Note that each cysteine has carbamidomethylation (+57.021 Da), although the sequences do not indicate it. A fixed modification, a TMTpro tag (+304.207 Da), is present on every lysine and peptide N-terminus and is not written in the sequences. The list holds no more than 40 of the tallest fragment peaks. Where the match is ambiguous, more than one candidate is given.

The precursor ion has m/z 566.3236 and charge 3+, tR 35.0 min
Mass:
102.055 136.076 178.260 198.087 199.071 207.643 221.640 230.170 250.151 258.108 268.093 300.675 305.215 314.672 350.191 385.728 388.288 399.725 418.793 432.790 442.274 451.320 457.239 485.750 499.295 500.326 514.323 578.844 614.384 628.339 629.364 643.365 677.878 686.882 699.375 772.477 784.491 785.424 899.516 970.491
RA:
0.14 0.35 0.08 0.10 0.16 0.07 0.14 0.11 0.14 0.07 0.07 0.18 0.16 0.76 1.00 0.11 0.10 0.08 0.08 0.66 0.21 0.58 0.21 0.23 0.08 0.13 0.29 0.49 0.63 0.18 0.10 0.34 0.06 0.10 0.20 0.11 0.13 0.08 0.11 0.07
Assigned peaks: y1 = 451.320; y2 = 614.384; y4 = 784.491; y5 = 899.516; b1 = 442.274; b1^2 = 221.640; b2 = 499.295; b2^2 = 250.151; b3 = 628.339; b3^2 = 314.672; b4 = 699.375; b4^2 = 350.191; b5^2 = 399.725; b6^2 = 457.239; b7 = 970.491; b7^2 = 485.750; int(GEA) = 258.108; imm(E) = 102.055; imm(Y) = 136.076; cleaved tag = 305.215
Top candidate: HGEAVDGLYK - near certain
PTMs: only the fixed ones
Matched intensity: 62%
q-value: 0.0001
Source protein: Dihydroorotate dehydrogenase (quinone), mitochondrial (Dhodh, O35435)
Location: 100-109
Organism: Mus musculus
Order not shown by the fragments: none

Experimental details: The biological source of the sample is Mus musculus. Experimental condition: material: heart. Cleaved with trypsin. The instrument in this experiment was Orbitrap Fusion Lumos; ions were fragmented by HCD.